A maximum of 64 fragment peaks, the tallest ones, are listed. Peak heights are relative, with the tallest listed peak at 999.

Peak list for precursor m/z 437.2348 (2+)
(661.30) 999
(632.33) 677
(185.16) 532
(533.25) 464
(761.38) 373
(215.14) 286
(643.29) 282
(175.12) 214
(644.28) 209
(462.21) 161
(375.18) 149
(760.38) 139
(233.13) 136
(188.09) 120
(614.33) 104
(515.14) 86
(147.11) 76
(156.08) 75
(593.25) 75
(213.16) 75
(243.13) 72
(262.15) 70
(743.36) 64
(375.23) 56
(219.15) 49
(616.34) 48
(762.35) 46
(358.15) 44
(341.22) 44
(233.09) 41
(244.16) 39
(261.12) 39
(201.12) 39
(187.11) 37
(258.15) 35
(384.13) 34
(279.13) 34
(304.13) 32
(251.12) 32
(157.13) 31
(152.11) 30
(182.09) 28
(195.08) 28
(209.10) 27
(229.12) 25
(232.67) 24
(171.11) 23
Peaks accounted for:
175.12: y(1) +R
375.18: y(3) +PC
462.21: y(4) +S
533.25: y(5) +A
661.30: y(6) +Q
760.38: y(7) +V
213.16: b(2) +LV
341.22: b(3) +Q
358.15: y(3)-NH3
643.29: y(6)-H2O
644.28: y(6)-NH3
743.36: y(7)-NH3
185.16: a(2)
Suggested sequence: LVQASPCR 0.99
Modifications: none
Formula: C36H64N12O11S
Mass error: +1.4 ppm
Share of listed intensity explained: 54%
Bond coverage: 6 of 7
From protein: Serine/threonine-protein kinase/endoribonuclease IRE1 (ERN1, O75460)
Organism: Homo sapiens
Precursor neutral mass: 872.455 Da

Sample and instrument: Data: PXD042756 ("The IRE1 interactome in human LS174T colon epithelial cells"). Biological source: Homo sapiens. Experimental condition: strain: LS174T; material: colon epithelial cell line. Enzyme: trypsin. Measurements were performed with Q Exactive as the instrument. Where isotope peaks gave a fragment's charge, it was converted to its singly charged m/z.